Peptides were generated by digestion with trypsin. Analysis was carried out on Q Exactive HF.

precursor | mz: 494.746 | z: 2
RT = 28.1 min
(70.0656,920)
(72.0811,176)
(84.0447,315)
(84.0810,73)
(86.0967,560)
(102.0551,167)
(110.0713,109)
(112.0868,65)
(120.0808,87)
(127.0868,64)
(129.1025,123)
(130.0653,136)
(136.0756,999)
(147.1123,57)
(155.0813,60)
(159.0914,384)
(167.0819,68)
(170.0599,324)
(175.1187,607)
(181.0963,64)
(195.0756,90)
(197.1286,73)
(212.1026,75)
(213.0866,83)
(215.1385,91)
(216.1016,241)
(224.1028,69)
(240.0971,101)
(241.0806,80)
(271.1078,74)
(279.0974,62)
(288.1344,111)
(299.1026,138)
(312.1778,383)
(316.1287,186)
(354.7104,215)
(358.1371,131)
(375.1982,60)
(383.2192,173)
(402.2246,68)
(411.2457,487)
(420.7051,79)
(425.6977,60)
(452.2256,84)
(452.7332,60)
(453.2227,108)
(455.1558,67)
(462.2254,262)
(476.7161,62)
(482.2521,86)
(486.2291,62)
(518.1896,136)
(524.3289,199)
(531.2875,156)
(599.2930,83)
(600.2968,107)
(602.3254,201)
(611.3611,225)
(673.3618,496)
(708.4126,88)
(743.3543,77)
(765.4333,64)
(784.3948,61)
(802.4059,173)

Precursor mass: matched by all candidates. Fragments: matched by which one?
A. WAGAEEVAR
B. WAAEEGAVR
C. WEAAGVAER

C

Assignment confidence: very strong
Peak assignments: imm V at 72.0811, imm E-H2O at 84.0447, imm E at 102.0551, imm R-NH3 at 112.0868, imm W at 159.0914, y1 at 175.1187, a2 at 288.1344, b2 at 316.1287, y3 at 375.1982, parent-NH3²⁺ at 486.2291, y5 at 531.2875, y6 at 602.3254, y7 at 673.3618, y8-H2O at 784.3948, y8 at 802.4059